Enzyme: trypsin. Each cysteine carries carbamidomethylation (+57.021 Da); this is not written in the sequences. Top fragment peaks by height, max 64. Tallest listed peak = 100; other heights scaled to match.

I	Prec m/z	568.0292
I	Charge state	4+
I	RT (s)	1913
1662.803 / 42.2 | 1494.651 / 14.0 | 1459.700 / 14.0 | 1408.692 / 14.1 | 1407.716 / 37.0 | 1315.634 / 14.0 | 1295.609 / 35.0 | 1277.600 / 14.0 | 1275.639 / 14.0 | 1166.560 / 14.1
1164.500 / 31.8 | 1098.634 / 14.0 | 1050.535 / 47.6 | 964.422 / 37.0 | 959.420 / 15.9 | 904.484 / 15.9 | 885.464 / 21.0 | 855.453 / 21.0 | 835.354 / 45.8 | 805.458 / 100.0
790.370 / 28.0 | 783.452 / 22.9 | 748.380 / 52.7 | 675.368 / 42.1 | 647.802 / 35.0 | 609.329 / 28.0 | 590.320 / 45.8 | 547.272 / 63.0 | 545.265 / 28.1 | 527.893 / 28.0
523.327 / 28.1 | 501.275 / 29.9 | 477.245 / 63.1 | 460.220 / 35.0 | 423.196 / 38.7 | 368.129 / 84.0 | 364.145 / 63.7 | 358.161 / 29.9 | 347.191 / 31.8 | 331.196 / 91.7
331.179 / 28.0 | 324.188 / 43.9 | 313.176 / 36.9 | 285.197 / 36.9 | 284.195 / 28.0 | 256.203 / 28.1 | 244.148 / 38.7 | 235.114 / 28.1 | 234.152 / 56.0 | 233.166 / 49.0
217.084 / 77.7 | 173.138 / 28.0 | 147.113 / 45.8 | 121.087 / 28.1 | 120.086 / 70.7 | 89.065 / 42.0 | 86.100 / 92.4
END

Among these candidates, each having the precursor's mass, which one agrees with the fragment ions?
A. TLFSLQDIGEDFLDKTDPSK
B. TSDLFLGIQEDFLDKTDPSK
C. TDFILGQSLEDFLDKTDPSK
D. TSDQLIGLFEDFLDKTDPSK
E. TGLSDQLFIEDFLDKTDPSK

C, which is TDFILGQSLEDFLDKTDPSK. Matched b and y ion counts: 7 for A, 6 for B, 10 for C, 7 for D and 7 for E.

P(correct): 0.99
Assigned peaks: {"y3": 331.196, "b2": 217.084, "b3": 364.145, "y5": 547.272, "y9": 1050.535, "y1": 147.113, "b5": 590.320, "y15-NH3": 1662.803, "y6": 675.368, "y12": 1407.716, "y11^2+": 647.802, "internal-LED": 358.161, "internal-ILG": 284.195, "y8-H2O": 885.464, "y11-NH3": 1277.600}